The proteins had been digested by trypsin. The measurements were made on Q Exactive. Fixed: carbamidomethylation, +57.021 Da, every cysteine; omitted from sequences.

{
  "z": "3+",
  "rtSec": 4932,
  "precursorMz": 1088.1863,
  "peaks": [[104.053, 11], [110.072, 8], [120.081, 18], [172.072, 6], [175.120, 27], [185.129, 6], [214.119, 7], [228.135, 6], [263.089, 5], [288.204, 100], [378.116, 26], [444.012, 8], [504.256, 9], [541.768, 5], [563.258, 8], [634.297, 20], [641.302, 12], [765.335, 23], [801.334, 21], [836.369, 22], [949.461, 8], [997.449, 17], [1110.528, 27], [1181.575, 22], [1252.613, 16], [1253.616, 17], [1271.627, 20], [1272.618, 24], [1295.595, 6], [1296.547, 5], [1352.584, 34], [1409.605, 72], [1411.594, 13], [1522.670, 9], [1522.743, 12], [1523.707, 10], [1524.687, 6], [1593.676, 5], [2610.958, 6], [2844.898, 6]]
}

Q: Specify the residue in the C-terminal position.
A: That is arginine (R).

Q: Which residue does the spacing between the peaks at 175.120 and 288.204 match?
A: Gap 113.084: leucine or isoleucine (L/I), residue mass 113.084.

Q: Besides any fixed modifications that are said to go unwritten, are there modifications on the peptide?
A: No, none to report.

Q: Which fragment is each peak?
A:
  175.120 y1+ +R
  288.204 y2+ +I
  563.258 y4+ +CD
  634.297 y5+ +A
  765.335 y6+ +M
  836.369 y7+ +A
  949.461 y8+ +L
  1352.584 y12+
  1409.605 y13+ +G
  1522.670 y14+ +L
  641.302 b5+
  801.334 b6+ +C
  997.449 b8+ +PV
  1110.528 b9+ +I
  1181.575 b10+ +A
  1252.613 b11+ +A
  1522.743 b14+ +VNG
  172.072 internal NG
  185.129 internal IA
  214.119 internal VN
  228.135 internal LGG
  104.053 Imm-M
  110.072 Imm-H
  120.081 Imm-F
  1253.616 b11+ 13C

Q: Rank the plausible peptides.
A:
1. IENFHCPVIAAVNGFALGGGCELAMACDIR (prob. 98%)

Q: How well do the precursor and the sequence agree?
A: By calculation the m/z is 1088.1803, which means an error of +5.5 ppm.

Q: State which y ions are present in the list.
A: y1, y2, y4, y5, y6, y7, y8, y12, y13 and y14.

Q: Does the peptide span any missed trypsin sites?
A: None present.

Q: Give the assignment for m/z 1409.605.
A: The identity of the m/z 1409.605 peak is y13+: the last 13 residues (GGGCELAMACDIR), charge 1+.